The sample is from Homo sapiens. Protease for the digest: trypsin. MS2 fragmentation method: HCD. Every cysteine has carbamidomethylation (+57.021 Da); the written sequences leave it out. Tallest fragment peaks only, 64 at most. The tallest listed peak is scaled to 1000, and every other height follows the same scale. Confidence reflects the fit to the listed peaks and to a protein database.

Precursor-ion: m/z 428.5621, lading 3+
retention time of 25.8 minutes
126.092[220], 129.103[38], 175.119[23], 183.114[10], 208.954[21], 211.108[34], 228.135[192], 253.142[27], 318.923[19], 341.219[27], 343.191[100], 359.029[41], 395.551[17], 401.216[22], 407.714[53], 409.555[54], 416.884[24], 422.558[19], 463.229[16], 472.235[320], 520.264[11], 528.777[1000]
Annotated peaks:
175.119 → y1
211.108 → b2-NH3
228.135 → b2
341.219 → b3
343.191 → y5++
395.551 → y9+++
401.216 → y3
407.714 → y6++
422.558 → p-H2O+++
463.229 → y7-H2O++
472.235 → y7++
520.264 → y8-NH3++
528.777 → y8++
Putative IDs: {"[+42.0106]-GKLEEQRPER": 0.99}
Modifications: acetylation on the N-terminus; Monoisotopic mass: 1282.6630 Da; Matched intensity: 80%; Protein's organism: Homo sapiens; Neutral mass: 1282.664 Da